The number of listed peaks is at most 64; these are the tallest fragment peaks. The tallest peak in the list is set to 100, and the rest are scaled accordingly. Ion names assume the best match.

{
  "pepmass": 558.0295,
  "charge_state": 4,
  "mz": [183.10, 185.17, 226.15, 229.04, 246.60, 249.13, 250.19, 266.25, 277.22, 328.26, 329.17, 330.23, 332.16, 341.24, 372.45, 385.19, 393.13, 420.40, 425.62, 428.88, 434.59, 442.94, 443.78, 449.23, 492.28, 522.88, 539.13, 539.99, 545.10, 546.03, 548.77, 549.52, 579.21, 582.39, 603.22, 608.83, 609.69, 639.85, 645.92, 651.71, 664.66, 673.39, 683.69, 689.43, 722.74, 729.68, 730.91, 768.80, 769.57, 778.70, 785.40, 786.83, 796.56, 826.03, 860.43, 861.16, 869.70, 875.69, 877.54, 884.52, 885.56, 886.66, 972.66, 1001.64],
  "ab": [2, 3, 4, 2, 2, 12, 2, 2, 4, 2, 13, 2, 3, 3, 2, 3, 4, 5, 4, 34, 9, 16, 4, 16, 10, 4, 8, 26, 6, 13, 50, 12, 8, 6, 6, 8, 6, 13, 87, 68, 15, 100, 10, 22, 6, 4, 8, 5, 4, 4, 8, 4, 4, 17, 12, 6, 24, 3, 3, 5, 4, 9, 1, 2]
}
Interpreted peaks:
- 185.17: y1 +R(+10.01)
- 329.17: y3 +GS
- 492.28: y4 +Y
- 579.21: y5 +S
- 673.39: y11(2+)
- 651.71: y16(3+)
- 689.43: y17(3+) +L
- 277.22: b2 +YL
- 785.40: b6
- 884.52: b7 +V
- 442.94: b7(2+)
- 826.03: b13(2+)
- 869.70: b14(2+) +S
- 645.92: y16-H2O(3+)
- 860.43: b14-H2O(2+)
- 249.13: a2
- 885.56: b7 M+1
Possible identities:
1. YLQDHQVPIR(+10.01)EFNSYGSR(+10.01)	0.99
Elemental formula: C86[13C]12H145N21[15N]8O30 | Monoisotopic mass: 2228.0878 Da | Mass error: +0.5 ppm | Bond coverage: 8 of 17 | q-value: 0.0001 | Protein: Aconitate hydratase A (acnA, P63433) | Taxon: Staphylococcus aureus

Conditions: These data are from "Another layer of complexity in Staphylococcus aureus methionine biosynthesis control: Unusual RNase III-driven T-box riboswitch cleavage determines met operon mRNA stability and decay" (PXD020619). Taxon: Staphylococcus aureus subsp. aureus str. Newman. Experimental condition: strain: Newman; material: cells; medium: chemically defined medium without methionine; treatment: methionine addition after methionine deprivation; dose: 10 mM methionine. Proteins were subjected to digestion with trypsin. Fragment masses are of low resolution, good to about 0.5 m/z.